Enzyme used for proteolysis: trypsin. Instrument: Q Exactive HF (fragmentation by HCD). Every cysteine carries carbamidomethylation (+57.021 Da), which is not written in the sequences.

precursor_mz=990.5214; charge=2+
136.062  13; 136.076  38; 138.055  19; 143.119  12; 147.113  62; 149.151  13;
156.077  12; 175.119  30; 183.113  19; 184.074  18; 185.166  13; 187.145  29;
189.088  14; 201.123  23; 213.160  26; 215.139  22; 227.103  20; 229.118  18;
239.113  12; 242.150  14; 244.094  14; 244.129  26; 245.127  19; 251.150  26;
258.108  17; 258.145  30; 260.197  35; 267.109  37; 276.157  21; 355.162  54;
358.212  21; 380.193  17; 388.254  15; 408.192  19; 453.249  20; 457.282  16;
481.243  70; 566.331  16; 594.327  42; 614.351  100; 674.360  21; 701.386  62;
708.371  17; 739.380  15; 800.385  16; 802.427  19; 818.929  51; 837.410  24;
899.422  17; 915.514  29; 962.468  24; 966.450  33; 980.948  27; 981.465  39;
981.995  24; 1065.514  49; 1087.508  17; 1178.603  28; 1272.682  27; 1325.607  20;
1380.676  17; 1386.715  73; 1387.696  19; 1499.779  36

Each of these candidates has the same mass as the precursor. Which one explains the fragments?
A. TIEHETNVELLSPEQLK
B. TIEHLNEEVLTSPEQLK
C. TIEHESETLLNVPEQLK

Answer: B (TIEHLNEEVLTSPEQLK). How many b and y ions does each candidate match? 9 for A, 19 for B and 8 for C.

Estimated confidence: 99%
Annotation: {"y1": 147.113, "int(VL-CO)": 185.166, "a2": 187.145, "int(TS)": 189.088, "int(EV-CO)": 201.123, "int(VL)": 213.160, "b2": 215.139, "int(PE)": 227.103, "int(EV)": 229.118, "int(EH-CO)": 239.113, "int(QL)": 242.150, "int(NE)": 244.094, "int(HL)": 251.150, "int(EQ)": 258.108, "y2": 260.197, "int(EH)": 267.109, "int(PEQ)": 355.162, "int(IEH)": 380.193, "y3": 388.254, "a4": 453.249, "b4": 481.243, "a5": 566.331, "b5": 594.327, "y5": 614.351, "y6": 701.386, "b6": 708.371, "y7": 802.427, "y14++": 818.929, "b7": 837.410, "y8": 915.514, "b8": 966.450, "parent-NH3++": 981.995, "b9": 1065.514, "b10": 1178.603, "y11": 1272.682, "y12": 1386.715, "y13": 1499.779}